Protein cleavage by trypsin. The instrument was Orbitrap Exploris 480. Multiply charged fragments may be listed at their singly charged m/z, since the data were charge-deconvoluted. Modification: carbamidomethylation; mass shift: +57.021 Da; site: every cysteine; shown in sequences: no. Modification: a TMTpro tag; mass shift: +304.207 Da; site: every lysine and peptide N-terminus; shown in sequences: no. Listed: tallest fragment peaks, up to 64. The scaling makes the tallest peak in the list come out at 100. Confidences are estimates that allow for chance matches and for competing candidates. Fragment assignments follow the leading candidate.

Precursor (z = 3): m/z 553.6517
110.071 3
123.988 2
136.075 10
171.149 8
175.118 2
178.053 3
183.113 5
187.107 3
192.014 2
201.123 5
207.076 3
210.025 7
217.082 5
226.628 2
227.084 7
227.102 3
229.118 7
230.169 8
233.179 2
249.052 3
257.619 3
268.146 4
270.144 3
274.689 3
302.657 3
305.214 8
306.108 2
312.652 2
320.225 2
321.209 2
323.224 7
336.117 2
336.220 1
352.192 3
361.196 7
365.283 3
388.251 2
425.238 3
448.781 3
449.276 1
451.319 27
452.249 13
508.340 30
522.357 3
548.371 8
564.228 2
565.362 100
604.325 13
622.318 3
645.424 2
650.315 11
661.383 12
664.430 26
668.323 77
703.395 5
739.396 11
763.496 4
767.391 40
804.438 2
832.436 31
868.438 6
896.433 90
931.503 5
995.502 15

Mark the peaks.
201.123 int VE-28 | 217.082 int TD | 229.118 int VE | 305.214 cleaved tag | 451.319 y1 | 452.249 b1 | 508.340 y2 | 565.362 y3 | 604.325 b3-64 | 650.315 b3-18 | 664.430 y4 | 668.323 b3 | 703.395 b4-64 | 739.396 a4 | 763.496 y5 | 767.391 b4 | 832.436 b5-64 | 868.438 a5 | 896.433 b5 | 931.503 b6-64 | 995.502 b6

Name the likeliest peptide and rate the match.
M[Oxidation]TDVEVVGGK, probable, 90%

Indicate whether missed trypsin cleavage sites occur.
Zero.

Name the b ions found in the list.
b1, b3, b4, b5 and b6.

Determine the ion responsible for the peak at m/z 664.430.
m/z: 664.430 | Ion: y4 | Description: the last 4 residues (VGGK), charge 1+